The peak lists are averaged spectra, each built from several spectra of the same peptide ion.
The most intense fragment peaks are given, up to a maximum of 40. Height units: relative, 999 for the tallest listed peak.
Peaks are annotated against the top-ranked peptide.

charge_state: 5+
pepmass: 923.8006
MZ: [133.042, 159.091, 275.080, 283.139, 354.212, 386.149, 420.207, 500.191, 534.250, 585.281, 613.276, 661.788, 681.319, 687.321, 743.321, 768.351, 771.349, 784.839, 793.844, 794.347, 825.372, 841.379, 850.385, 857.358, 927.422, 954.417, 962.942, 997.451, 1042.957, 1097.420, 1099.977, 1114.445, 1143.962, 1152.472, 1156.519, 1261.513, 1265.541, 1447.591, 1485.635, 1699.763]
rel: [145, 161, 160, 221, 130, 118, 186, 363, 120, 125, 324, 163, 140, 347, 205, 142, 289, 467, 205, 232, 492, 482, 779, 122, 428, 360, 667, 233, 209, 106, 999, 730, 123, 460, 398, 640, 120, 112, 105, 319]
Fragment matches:
y4 420.21
y5 +N 534.25
y6 +F 681.32
y7 +S 768.35
y8 +G 825.37
y9 +E 954.42
y10 +C[Carbamidomethyl] 1114.45
y11 +F 1261.51
y12 +W 1447.59
y20(2+) 1152.47
b6 687.32
b11 1265.54
b12(2+) +G 661.79
b13 +Y 1485.64
b13(2+) 743.32
b14(2+) +T 793.84
b15 +L 1699.76
b15(2+) 850.39
b17(2+) +PG 927.42
b18(2+) +A 962.94
b19(2+) +C[Carbamidomethyl] 1042.96
b20(2+) +N 1099.98
b21(2+) +I 1156.52
b21(3+) 771.35
y10-17 1097.42
y20-17(2+) 1143.96
b14-18(2+) 784.84
b15-18(2+) 841.38
internal-C[Carbamidomethyl]N 275.08
internal-PAN 283.14
internal-PGAC[Carbamidomethyl] 386.15
internal-PGAC[Carbamidomethyl]N 500.19
internal-PGAC[Carbamidomethyl]NI 613.28
Imm-C(cam) 133.04
Imm-W 159.09
b14(2+) M+1 794.35
Likeliest peptide: SSRPC[Carbamidomethyl]VPPSC[Carbamidomethyl]HGYTLPGAC[Carbamidomethyl]NIPANVSNC[Carbamidomethyl]NWFC[Carbamidomethyl]EGSFNGSEK (prob. 99%)
Modifications: carbamidomethylation on C5, carbamidomethylation on C10, carbamidomethylation on C19, carbamidomethylation on C28 and carbamidomethylation on C32; Cleavages seen: 20 of 40

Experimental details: Organism of origin: Homo sapiens. MS2 fragmentation method: HCD.